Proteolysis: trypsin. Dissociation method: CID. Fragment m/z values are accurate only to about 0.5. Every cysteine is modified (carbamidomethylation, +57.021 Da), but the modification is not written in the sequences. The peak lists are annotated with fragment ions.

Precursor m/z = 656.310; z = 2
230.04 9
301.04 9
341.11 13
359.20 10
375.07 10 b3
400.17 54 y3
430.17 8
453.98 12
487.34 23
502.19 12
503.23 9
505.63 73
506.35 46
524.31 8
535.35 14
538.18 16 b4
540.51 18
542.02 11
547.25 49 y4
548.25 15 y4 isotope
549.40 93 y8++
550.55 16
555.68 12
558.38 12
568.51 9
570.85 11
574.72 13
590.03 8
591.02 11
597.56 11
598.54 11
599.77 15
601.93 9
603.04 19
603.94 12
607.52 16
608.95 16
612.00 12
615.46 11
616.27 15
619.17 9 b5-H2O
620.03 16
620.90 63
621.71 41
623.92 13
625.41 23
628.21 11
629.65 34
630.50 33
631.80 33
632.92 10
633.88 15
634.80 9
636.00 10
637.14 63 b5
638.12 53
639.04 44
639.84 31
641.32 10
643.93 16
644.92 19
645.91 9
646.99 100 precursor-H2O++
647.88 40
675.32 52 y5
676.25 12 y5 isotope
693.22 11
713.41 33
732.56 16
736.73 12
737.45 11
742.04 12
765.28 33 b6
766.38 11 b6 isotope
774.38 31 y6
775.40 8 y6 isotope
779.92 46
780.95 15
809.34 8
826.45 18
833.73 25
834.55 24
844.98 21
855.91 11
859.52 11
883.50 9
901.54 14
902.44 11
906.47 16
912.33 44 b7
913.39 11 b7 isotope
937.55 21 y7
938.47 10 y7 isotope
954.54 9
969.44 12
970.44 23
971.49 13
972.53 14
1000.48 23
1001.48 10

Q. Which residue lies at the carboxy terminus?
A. R, arginine.

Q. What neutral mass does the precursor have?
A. With 1.00728 as the proton mass, (m/z − 1.00728) × 2 = 1310.605 Da.

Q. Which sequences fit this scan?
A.
* DVCYVQFPQR: confident, 99%